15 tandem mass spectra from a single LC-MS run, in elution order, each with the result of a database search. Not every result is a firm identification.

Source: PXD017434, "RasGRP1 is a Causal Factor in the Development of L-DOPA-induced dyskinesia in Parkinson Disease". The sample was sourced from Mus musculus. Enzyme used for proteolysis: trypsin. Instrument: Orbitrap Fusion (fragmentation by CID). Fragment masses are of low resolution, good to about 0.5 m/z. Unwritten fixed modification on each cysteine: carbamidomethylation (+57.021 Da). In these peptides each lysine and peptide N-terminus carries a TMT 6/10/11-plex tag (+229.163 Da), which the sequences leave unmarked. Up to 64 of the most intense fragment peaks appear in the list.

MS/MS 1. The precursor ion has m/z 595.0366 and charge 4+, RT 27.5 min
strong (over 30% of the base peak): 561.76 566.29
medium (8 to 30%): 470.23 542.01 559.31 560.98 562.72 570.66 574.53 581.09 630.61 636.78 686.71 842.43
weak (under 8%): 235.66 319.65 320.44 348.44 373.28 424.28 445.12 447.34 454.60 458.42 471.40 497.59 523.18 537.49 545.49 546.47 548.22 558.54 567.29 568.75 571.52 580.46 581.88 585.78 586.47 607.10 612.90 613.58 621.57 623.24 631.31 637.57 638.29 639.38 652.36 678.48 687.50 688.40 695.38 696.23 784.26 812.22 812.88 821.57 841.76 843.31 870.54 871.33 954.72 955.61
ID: GHAGGQRPEPSS(+79.97)PDGPAPPTR
Est. probability: 0.90
Other candidates: GHAGGQRPEPS(+79.97)SPDGPAPPTR 0.10
The doubt is over which residue is modified.
Annotated peaks, assuming the first: {"561.76": "b(14)+++", "470.23": "y(4)", "570.66": "prec-H3PO4++++", "636.78": "b(17)+++", "686.71": "b(12)-H3PO4++", "638.29": "y(6)", "471.40": "y(4) 13C", "235.66": "y(4)++", "695.38": "y(7)", "373.28": "y(3)", "447.34": "b(7)++", "639.38": "y(6) 13C", "696.23": "y(7) 13C"}

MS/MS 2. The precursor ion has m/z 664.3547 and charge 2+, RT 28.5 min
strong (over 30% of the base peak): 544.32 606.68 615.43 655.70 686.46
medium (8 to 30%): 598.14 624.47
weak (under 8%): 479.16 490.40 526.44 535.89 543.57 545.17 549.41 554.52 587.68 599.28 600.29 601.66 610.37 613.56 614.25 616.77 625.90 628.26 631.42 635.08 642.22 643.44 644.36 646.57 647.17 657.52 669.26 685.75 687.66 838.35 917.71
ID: GSST(+79.97)PVKN
Est. probability: 0.30
Other candidates: GS(+79.97)STPVKN 0.30; GSS(+79.97)TPVKN 0.25
The doubt is over which residue is modified.
Annotated peaks, assuming the first: {"615.43": "prec-H3PO4++", "655.70": "prec-H2O++", "544.32": "b(4)-H3PO4", "686.46": "y(4)", "598.14": "b(7)++", "624.47": "b(4)-H2O", "642.22": "b(4)", "669.26": "y(4)-NH3", "545.17": "b(4)-H3PO4 13C"}

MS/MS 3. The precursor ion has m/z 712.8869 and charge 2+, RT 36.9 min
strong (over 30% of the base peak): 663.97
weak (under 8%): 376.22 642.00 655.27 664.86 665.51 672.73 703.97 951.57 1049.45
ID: NRPGS(+79.97)LDK
Est. probability: 0.60
Other candidates: something else 0.40
Annotated peaks: {"663.97": "prec-H3PO4++", "376.22": "y(1)", "703.97": "prec-H2O++", "1049.45": "b(7)", "951.57": "b(7)-H3PO4"}

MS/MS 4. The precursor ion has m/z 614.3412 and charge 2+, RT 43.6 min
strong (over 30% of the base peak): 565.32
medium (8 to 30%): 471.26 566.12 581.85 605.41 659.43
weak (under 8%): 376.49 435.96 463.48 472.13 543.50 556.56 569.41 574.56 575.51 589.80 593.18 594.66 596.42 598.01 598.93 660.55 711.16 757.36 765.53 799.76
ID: TAS(+79.97)PVSK
Est. probability: 0.95
Other candidates: T(+79.97)ASPVSK 0.05
The doubt is over which residue is modified.
Annotated peaks, assuming the first: {"565.32": "prec-H3PO4++", "659.43": "y(4)", "605.41": "prec-H2O++", "463.48": "y(2)", "660.55": "y(4) 13C", "765.53": "b(5)"}

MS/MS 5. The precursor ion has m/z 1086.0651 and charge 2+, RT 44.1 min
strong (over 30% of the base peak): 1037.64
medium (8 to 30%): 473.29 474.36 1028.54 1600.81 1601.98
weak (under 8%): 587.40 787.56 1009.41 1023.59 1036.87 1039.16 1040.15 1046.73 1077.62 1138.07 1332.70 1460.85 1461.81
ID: KAEGAGTEEEGT(+79.97)PK
Est. probability: 0.90
Other candidates: none
Annotated peaks: {"473.29": "y(2)", "1600.81": "b(12)-H3PO4", "787.56": "b(3)", "1460.85": "b(10)", "587.40": "b(1)"}

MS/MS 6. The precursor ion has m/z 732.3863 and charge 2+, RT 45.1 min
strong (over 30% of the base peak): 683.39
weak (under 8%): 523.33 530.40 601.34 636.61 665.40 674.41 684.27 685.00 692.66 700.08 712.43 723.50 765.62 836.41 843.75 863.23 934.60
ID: SHS(+79.97)LEAPGK
Est. probability: 0.55
Other candidates: S(+79.97)HSLEAPGK 0.40
The doubt is over which residue is modified.
Annotated peaks, assuming the first: {"683.39": "prec-H3PO4++", "530.40": "y(3)", "723.50": "prec-H2O++", "601.34": "y(4)", "523.33": "b(3)-H3PO4", "934.60": "b(6)", "843.75": "y(6)", "836.41": "b(6)-H3PO4"}

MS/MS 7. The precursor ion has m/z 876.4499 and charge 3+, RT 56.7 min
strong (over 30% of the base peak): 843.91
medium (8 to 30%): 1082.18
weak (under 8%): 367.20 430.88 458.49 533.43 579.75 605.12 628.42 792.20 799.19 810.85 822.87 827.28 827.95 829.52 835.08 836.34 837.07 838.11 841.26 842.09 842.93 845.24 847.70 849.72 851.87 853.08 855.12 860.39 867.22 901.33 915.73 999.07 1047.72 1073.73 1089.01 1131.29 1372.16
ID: HPS(+79.97)SQLAGPGVEGGEGTQKPR
Est. probability: 0.75
Other candidates: HPSS(+79.97)QLAGPGVEGGEGTQKPR 0.15
The doubt is over which residue is modified.
Annotated peaks, assuming the first: {"843.91": "prec-H3PO4+++", "1082.18": "y(20)-H3PO4++", "999.07": "y(18)++", "367.20": "b(1)", "1131.29": "y(20)++", "915.73": "y(6)"}

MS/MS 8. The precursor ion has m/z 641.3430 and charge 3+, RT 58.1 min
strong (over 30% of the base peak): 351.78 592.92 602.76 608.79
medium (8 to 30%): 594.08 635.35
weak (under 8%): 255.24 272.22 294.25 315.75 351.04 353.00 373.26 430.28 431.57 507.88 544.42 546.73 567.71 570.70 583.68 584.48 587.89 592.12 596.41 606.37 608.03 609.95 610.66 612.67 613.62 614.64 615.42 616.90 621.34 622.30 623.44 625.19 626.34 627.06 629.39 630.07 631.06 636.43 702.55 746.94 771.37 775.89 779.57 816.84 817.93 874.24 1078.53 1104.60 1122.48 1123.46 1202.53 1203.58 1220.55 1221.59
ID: KDPSQTS(+79.97)PLGTPR
Est. probability: 0.90
Other candidates: KDPSQT(+79.97)SPLGTPR 0.05
The doubt is over which residue is modified.
Annotated peaks, assuming the first: {"608.79": "prec-H3PO4+++", "351.78": "b(2)++", "592.92": "b(7)-H3PO4++", "635.35": "prec-H2O+++", "622.30": "y(6)-H2O", "1220.55": "y(11)", "1202.53": "y(11)-H2O", "1221.59": "y(11) 13C", "1122.48": "y(11)-H3PO4", "430.28": "y(4)", "507.88": "b(5)++", "294.25": "b(1)++", "1203.58": "y(11)-H2O 13C"}

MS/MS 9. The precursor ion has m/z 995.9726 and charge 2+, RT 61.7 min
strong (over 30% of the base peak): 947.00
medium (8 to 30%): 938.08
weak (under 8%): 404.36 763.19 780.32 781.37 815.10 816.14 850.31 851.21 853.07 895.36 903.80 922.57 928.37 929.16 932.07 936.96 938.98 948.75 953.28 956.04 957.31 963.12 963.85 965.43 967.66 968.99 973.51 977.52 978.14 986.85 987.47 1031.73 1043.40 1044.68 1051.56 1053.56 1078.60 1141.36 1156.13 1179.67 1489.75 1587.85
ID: SSPS(+79.97)TGSLDSGNESK
Est. probability: 0.40
Other candidates: SSPST(+79.97)GSLDSGNESK 0.25; SSPSTGS(+79.97)LDSGNESK 0.15; SS(+79.97)PSTGSLDSGNESK 0.10; something else 0.10
The doubt is over which residue is modified.
Annotated peaks, assuming the first: {"947.00": "prec-H3PO4++", "850.31": "y(6)", "986.85": "prec-H2O++", "1141.36": "b(9)", "404.36": "b(2)", "965.43": "y(7)", "928.37": "b(8)-H3PO4", "851.21": "y(6) 13C", "1489.75": "y(13)-H3PO4"}

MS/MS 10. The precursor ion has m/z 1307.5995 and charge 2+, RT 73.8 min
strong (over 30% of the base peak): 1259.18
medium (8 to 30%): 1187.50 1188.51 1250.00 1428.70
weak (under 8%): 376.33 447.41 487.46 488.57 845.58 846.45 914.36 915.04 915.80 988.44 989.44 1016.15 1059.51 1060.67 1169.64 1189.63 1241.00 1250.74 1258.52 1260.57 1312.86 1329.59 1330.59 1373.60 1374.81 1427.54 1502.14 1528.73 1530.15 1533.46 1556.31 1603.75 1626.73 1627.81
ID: AGEASAES(+79.97)TGAADGAAPEEGEAK
Est. probability: 0.60
Other candidates: AGEASAEST(+79.97)GAADGAAPEEGEAK 0.25; AGEAS(+79.97)AESTGAADGAAPEEGEAK 0.15
The doubt is over which residue is modified.
Annotated peaks, assuming the first: {"1187.50": "y(10)", "1188.51": "y(10) 13C", "1329.59": "b(13)-H3PO4", "1427.54": "b(13)", "988.44": "y(7)", "989.44": "y(7) 13C", "1528.73": "b(16)-H3PO4", "1059.51": "y(8)", "376.33": "y(1)", "1060.67": "y(8) 13C", "914.36": "b(8)-H3PO4", "1626.73": "b(16)"}

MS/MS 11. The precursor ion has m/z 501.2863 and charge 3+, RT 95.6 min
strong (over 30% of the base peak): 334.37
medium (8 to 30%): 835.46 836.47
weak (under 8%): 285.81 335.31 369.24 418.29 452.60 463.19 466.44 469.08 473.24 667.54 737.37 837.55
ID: S(+79.97)LPDLPPPK
Est. probability: 0.90
Other candidates: none
Annotated peaks: {"334.37": "y(4)++", "835.46": "b(5)", "836.47": "b(5) 13C", "667.54": "y(4)", "285.81": "y(3)++", "737.37": "b(5)-H3PO4"}

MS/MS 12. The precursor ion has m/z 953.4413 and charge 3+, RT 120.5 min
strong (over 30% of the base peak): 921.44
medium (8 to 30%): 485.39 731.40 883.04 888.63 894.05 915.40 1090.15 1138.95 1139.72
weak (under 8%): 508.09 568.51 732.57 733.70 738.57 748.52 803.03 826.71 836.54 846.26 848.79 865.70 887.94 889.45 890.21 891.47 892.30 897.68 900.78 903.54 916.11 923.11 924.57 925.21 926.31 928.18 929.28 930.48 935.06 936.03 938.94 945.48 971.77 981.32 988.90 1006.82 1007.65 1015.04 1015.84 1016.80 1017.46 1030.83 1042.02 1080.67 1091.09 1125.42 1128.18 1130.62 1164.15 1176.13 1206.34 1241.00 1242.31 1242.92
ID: SVS(+79.97)PGVTQAVVEEHCAS(+79.97)PEEK
Est. probability: 0.35
Other candidates: SVS(+79.97)PGVT(+79.97)QAVVEEHCASPEEK 0.35; S(+79.97)VSPGVTQAVVEEHCAS(+79.97)PEEK 0.10; S(+79.97)VSPGVT(+79.97)QAVVEEHCASPEEK 0.10
The doubt is over which residue is modified.
Annotated peaks, assuming the first: {"888.63": "y(13)-H2O++", "731.40": "y(4)", "485.39": "b(3)-H3PO4 or y(6)++", "1138.95": "y(18)++", "1090.15": "y(17)++", "836.54": "b(6)"}

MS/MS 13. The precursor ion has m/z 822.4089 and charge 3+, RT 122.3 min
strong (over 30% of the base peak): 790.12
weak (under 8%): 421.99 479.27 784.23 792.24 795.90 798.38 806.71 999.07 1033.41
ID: QLEYQQFEDDKLS(+79.97)QR
Est. probability: 0.55
Other candidates: something else 0.45
Annotated peaks: {"790.12": "prec-H3PO4+++", "421.99": "y(5)-H3PO4++", "1033.41": "b(13)-H3PO4++"}

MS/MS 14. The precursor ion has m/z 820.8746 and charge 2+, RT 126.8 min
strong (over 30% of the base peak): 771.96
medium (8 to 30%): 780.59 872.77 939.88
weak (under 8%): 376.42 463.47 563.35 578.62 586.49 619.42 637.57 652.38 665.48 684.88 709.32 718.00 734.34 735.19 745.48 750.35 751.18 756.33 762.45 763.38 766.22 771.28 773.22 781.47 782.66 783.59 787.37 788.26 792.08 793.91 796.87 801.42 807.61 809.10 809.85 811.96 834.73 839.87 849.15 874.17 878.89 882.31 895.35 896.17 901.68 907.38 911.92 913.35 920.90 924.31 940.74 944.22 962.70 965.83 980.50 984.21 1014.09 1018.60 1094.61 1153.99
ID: S(+79.97)YTMDDGWK
Est. probability: 0.65
Other candidates: SYT(+79.97)MDDGWK 0.30
The doubt is over which residue is modified.
Annotated peaks, assuming the first: {"771.96": "prec-H3PO4++", "563.35": "b(3)-H3PO4", "619.42": "y(3)", "980.50": "y(6)", "734.34": "y(4)", "924.31": "b(6)-H3PO4", "907.38": "b(5)"}

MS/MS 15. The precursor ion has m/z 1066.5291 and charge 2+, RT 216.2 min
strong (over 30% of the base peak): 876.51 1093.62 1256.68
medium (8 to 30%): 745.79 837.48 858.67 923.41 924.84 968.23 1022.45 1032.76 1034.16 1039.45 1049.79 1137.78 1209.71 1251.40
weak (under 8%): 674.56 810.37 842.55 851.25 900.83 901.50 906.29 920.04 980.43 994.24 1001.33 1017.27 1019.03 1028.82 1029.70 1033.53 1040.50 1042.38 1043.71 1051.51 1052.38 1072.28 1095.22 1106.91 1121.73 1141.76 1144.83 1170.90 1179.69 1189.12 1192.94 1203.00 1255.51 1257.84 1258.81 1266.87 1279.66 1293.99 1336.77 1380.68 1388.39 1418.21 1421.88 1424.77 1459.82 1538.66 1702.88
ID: LDS(+79.97)GQLGLYPANYVEAI
Est. probability: 0.99
Other candidates: none
Annotated peaks: {"1256.68": "b(9)", "876.51": "y(8)", "1093.62": "b(8)", "1039.45": "y(9)", "1022.45": "y(9)-NH3", "923.41": "b(6)", "1209.71": "y(11)", "980.43": "b(7)", "810.37": "b(5)", "1336.77": "b(10)-NH3", "1257.84": "b(9) 13C", "1538.66": "b(12)", "1040.50": "y(9) 13C", "1702.88": "b(14)-H3PO4", "1424.77": "b(11)"}